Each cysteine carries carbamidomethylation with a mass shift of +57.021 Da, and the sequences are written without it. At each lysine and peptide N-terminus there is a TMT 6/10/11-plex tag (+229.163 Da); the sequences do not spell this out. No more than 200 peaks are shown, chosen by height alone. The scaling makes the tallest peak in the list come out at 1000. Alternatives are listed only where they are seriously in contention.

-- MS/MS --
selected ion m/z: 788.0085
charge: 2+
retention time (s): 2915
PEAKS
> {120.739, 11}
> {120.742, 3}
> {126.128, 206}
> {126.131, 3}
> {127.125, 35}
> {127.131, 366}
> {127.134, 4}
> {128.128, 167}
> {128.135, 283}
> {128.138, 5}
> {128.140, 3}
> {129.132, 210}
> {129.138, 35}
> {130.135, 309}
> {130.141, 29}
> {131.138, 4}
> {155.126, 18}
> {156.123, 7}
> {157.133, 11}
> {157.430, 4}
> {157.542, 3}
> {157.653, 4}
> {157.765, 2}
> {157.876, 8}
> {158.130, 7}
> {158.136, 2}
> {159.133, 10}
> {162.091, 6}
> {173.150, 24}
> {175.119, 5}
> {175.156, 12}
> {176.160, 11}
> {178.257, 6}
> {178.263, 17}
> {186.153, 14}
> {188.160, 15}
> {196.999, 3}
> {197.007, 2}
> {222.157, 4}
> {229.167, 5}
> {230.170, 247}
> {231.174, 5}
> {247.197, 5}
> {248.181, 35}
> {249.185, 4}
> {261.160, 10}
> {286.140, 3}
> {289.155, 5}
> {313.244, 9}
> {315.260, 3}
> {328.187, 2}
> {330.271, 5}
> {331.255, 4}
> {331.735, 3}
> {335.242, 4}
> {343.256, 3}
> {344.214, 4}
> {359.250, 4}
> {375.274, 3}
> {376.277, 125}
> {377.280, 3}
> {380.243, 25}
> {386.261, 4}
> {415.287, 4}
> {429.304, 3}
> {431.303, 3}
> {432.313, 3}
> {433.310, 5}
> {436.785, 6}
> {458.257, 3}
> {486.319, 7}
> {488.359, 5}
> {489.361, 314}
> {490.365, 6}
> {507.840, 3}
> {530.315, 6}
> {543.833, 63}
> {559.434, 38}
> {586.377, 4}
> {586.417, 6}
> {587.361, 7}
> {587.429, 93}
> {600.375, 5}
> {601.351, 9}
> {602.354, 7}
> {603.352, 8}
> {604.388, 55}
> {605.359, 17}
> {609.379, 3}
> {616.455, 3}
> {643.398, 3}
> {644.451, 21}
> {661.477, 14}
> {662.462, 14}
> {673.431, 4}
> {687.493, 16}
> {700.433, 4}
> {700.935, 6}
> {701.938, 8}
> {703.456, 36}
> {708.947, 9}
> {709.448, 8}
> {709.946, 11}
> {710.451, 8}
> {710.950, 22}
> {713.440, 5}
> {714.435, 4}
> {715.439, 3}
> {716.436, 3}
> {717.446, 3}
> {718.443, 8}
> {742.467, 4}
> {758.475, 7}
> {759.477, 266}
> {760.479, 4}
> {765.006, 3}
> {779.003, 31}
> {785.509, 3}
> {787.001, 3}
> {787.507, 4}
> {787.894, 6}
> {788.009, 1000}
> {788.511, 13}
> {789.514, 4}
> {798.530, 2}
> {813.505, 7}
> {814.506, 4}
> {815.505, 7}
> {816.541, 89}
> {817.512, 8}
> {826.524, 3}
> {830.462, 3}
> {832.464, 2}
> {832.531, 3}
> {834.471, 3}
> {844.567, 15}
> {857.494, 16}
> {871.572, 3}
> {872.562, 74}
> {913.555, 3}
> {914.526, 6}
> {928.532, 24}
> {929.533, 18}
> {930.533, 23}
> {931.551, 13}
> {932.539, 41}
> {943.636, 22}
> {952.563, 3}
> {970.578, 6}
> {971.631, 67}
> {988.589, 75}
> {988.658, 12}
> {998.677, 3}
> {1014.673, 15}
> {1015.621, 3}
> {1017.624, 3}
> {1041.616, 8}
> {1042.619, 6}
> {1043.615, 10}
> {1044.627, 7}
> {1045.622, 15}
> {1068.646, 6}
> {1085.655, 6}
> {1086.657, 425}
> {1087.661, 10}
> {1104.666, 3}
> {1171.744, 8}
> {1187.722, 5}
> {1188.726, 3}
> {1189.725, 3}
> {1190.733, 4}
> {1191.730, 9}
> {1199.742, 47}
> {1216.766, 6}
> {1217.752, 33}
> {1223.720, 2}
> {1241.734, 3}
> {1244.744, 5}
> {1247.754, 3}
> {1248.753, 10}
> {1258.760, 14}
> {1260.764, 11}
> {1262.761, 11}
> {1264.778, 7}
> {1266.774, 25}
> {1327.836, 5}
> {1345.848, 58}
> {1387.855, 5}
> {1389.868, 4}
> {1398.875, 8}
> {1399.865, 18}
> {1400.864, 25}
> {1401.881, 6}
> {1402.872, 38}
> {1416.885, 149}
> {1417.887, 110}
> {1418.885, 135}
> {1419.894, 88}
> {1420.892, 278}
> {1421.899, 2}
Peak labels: 376.277 y1 +K, 489.361 y2 +I, 604.388 y3 +D, 703.456 y4 +V, 816.541 y5 +I, 988.589 y7 +GD, 587.429 b1 +K, 644.451 b2 +G, 759.477 b3 +D, 872.562 b4 +I, 436.785 b4^2, 971.631 b5 +V, 486.319 b5^2, 1086.657 b6 +D, 543.833 b6^2, 1199.742 b7 +I, 600.375 b7^2, 359.250 y1-NH3, 586.377 y3-H2O, 587.361 y3-NH3, 798.530 y5-H2O, 913.555 y6-H2O, 970.578 y7-H2O, 1068.646 b6-H2O, 559.434 a1, 616.455 a2, 844.567 a4, 943.636 a5, 1171.744 a7, 779.003 precursor-H2O^2, 788.009 precursor^2, 286.140 GDI internal, 328.187 DIV internal, 230.170 cleaved tag, 126.128 reporter ion, 126.131 reporter ion, 127.125 reporter ion, 127.131 reporter ion, 127.134 reporter ion, 128.128 reporter ion, 128.135 reporter ion, 128.138 reporter ion, 128.140 reporter ion, 129.132 reporter ion, 129.138 reporter ion, 130.135 reporter ion, 130.141 reporter ion, 131.138 reporter ion, 231.174 cleaved tag+i, 377.280 y1+i, 490.365 y2+i, 760.479 b3+i, 788.511 precursor^2+i, 1087.661 b6+i
ID: KGDIVDIK
Probability: 0.99
Formula: C63[13C]12H130N13[15N]3O19
Error: +0.8 ppm
Share of listed intensity explained: 71%
Backbone bonds with an ion: 7 of 7
Neutral mass: 1574.002 Da

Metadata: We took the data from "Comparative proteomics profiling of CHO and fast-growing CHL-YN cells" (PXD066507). This sample is of Cricetulus griseus origin. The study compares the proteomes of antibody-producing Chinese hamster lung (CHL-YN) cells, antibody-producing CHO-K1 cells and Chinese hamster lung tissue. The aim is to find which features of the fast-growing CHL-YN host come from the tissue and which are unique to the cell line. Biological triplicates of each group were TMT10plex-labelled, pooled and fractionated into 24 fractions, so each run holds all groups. Sample conditions: tmt channels: CHO-K1-IgG cells, CHL-YN-IgG cells, lung tissue (triplicates); fraction: 12. Enzyme: trypsin. Which instrument and fragmentation? Orbitrap Fusion Lumos and HCD.